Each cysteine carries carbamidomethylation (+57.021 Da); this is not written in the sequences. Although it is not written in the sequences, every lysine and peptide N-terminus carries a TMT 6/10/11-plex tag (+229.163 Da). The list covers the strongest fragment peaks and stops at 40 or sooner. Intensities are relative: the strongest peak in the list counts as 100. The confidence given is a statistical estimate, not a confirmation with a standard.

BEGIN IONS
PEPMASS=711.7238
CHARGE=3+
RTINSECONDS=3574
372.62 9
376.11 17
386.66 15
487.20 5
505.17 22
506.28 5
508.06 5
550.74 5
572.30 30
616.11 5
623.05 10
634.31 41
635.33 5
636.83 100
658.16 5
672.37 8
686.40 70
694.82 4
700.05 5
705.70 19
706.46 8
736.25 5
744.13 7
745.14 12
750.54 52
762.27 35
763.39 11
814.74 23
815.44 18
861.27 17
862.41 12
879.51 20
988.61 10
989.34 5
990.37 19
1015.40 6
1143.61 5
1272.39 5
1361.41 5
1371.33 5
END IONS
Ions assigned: 376.11: y1 | 505.17: y2 | 634.31: y3 | 762.27: y4 | 861.27: y5 | 990.37: y6 | 386.66: b5^2+ | 1015.40: b8 | 508.06: b8^2+ | 1143.61: b9 | 572.30: b9^2+ | 1272.39: b10 | 636.83: b10^2+ | 686.40: b11^2+ | 750.54: b12^2+ | 814.74: b13^2+ | 879.51: b14^2+ | 487.20: y2-H2O | 550.74: y7-H2O^2+ | 672.37: y10-H2O^2+ | 705.70: parent-H2O^3+ | 506.28: y2 M+1 | 635.33: y3 M+1 | 763.39: y4 M+1 | 862.41: y5 M+1
Suggested sequence: RGTVEGSVQEVQEEK [99%]
Molecular formula: C84[13C]8H155N23[15N]2O32
Calculated monoisotopic mass: 2132.1479 Da
Bond coverage: 8 of 14
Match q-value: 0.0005

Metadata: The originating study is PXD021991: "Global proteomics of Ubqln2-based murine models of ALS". The study covers Homo sapiens and Mus musculus. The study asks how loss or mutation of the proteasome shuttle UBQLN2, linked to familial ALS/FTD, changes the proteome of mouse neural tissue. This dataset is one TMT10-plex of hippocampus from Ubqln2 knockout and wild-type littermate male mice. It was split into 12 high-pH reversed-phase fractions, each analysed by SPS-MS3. Sample details: material: hippocampus; tmt channels: Ubqln2 knockout and wild type littermates mixed; method: TMT10-plex SPS-MS3, Orbitrap Fusion; fraction: 6. Cleavage enzyme: trypsin. Fragmentation mode: CID. Low-resolution MS/MS; allow 0.5 m/z on fragment masses.